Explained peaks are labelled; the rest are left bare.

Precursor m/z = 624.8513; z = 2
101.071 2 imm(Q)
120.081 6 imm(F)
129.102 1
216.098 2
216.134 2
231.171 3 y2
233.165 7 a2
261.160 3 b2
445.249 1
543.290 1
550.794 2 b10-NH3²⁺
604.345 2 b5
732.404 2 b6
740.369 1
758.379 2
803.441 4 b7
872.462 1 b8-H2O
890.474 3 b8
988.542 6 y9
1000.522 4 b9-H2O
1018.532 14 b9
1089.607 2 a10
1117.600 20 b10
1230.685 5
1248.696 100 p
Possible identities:
1. FLSKQQASQVL (0.99)
Mods: none
Precursor mass error: +0.5 ppm
Matched intensity: 92%
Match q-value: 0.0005
Protein match: Vitamin K-dependent protein S (PROS1, P07225)
Protein positions: 26-36
Organism: Homo sapiens
Measured neutral mass: 1247.688 Da
Order taken from the database: F1-L2, S3-Q5

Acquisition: Source species: Homo sapiens. Conditions of this sample: run type: fraction series; strain: SK-N-MC expressing HLA-A*02:01; material: cells; health: Ewing sarcoma; treatment: untreated; extract: HLA class I peptides (bb7.2 immunoprecipitation); fraction: 8. The analysis was done without digesting the sample with a protease. Spectra were acquired on Orbitrap Fusion.